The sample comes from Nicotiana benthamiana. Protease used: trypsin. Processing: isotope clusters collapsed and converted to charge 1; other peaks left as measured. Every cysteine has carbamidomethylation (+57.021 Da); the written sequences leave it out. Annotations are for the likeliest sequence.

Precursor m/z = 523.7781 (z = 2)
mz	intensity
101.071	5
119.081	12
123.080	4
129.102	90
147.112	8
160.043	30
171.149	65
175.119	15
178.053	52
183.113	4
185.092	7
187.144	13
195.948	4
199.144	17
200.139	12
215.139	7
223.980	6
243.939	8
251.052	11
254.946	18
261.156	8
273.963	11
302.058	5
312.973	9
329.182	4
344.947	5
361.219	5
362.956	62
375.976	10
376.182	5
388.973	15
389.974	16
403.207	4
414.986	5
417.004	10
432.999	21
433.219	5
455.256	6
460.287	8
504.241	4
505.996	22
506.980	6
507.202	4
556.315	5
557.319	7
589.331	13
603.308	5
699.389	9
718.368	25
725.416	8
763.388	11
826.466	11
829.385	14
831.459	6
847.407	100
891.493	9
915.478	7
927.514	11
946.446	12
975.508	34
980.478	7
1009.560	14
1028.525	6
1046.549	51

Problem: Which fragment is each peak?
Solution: 175.119: y1 +R | 361.219: y3 +SV | 460.287: y4 +V | 589.331: y5 +E | 718.368: y6 +E | 847.407: y7 +E | 975.508: y8 +K | 200.139: b2 +AK | 329.182: b3 +E | 183.113: b2-NH3 | 1046.549: p

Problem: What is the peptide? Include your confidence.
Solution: AKEEEVSVR (very high, 99%)

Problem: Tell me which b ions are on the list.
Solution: b2 and b3.

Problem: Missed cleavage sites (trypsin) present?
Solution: The count is 1, after K2.

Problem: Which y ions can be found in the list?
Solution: y1, y3, y4, y5, y6, y7 and y8.